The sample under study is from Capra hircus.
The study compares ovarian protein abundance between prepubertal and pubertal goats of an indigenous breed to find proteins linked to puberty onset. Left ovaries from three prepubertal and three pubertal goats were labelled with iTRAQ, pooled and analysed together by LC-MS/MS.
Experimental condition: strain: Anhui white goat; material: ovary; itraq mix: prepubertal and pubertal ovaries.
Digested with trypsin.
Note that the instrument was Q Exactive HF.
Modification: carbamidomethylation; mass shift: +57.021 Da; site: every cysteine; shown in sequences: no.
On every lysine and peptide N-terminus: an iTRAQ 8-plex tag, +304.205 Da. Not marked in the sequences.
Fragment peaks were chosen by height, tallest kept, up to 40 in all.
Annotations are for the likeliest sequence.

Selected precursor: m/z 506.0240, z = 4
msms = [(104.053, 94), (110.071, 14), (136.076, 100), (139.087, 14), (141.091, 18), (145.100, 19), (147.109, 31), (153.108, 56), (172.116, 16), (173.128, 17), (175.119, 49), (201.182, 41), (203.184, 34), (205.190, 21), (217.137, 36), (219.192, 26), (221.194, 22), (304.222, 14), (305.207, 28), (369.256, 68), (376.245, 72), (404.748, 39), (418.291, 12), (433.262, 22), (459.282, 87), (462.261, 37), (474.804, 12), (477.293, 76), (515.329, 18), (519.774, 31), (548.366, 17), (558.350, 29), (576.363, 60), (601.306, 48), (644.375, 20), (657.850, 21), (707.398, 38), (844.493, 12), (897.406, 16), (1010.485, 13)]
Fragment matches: 175.119 -> y1 | 404.748 -> y4²⁺ | 462.261 -> y5²⁺ | 519.774 -> y6²⁺ | 601.306 -> y7²⁺ | 657.850 -> y8²⁺ | 376.245 -> b1 | 477.293 -> b2 | 576.363 -> b3 | 707.398 -> b4 | 459.282 -> b2-H2O | 558.350 -> b3-H2O | 548.366 -> a3 | 104.053 -> immonium M | 136.076 -> immonium Y
Possible identities:
* ATVMLYDDSNKR (confidence 99%)
Modifications: only the fixed ones
Chemical formula: C73[13C]14H145N23[15N]2O27S
Calculated mass: 2020.0873 Da
Precursor error: -10.1 ppm
Matched intensity: 57%
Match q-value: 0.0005
Organism: Capra hircus